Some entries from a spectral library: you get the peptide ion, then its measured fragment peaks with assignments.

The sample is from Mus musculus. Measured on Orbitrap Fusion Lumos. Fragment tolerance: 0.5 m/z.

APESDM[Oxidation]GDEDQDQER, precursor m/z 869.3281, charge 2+
126.01;9 129.08;7 136.14;18 138.07;32 141.15;24[a2] 146.99;10
167.17;11 168.08;19 169.07;17 175.20;18[y1] 181.97;8 185.97;6
199.14;22 204.04;31 205.09;9 227.03;17 240.23;6 272.18;12
274.11;6 286.24;8[y2-H2O] 297.98;9[b3] 304.24;10[y2] 314.03;11 319.12;6
339.40;7 348.09;10 366.29;14 381.25;7 384.24;8 391.18;6
399.07;6 426.11;10 429.29;18 432.28;32[y3] 433.40;15 436.24;8
439.24;6 440.04;6 451.12;7 454.99;8 457.14;9 461.59;12
475.32;8 481.33;9 482.29;7 494.19;9 497.29;12 500.25;8[b5]
538.14;6 547.32;18[y4] 551.18;7 558.43;6 587.33;10 613.40;8
615.14;9 625.25;13 627.16;7 638.24;7 640.30;8 641.43;8
658.10;10 659.27;9 675.26;21[y5] 683.00;7 686.30;11[b7-H2O] 689.17;12
707.12;8 709.41;9 711.44;10 717.31;8 720.94;11[y12 2+] 735.21;10
753.55;23 762.49;8 771.31;100 789.20;34 790.28;19 801.95;9
807.13;7 809.86;7 819.45;10[b8] 825.22;9 841.47;7 850.52;8
851.38;13 852.17;8 887.72;6 901.48;10 919.38;34[y7] 969.24;7
1034.43;8[y8] 1073.44;8[y9-H2O] 1081.80;7 1091.35;24[y9] 1092.15;8 1174.54;20
1184.43;7 1266.70;7 1274.11;7 1376.56;10
Estimated confidence: very high